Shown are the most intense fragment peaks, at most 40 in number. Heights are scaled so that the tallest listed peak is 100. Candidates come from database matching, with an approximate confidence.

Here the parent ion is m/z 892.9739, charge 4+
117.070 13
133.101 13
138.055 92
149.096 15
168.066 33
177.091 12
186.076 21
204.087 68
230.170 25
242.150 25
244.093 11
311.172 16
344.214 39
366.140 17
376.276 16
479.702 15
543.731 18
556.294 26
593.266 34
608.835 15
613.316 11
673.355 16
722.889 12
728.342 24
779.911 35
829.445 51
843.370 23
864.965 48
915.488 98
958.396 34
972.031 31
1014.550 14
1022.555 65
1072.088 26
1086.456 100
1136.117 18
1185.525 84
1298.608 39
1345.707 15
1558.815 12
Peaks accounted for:
y1 +K[+229.1629]	376.276
y9++	608.835
y10 +E	1345.707
y10++	673.355
y11++ +V	722.889
y12 +N	1558.815
y12++	779.911
y13++ +V	829.445
y14++ +A	864.965
y15++ +T	915.488
y16++ +I	972.031
y17++ +T	1022.555
y18++ +V	1072.088
y19++ +Q	1136.117
b1 +[+229.1629]-N	344.214
b3 +PD	556.294
b4 +G	613.316
b5 +D	728.342
b6 +D	843.370
b7 +D	958.396
b8 +Q	1086.456
b9 +V	1185.525
b10 +I	1298.608
y7-NH3	1014.550
IQ internal	242.150
DQ internal	244.093
whole tag	230.170
Call: [+229.1629]-NPDGDDDQVIQVTITAVNVENAGQQRGEK[+229.1629] - high
Molecular formula: C143[13C]8H248N42[15N]2O55
Precursor mass error: +13.8 ppm
Explained intensity: 71%
Cleavages seen: 20 of 28
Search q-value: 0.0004
From protein: Microsomal triglyceride transfer protein large subunit (Mttp, O08601)
Location: 71-99
Measured neutral mass: 3567.866 Da

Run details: The sample comes from Mus musculus. Sample details: strain: C57BL/6N; material: small intestine; extract: glycopeptide enriched (ZIC-HILIC); sex: 5 male and 5 female mice plus pooled reference in one TMT set. The digest was prepared with trypsin. How were the spectra acquired? On Orbitrap Exploris 240, using HCD.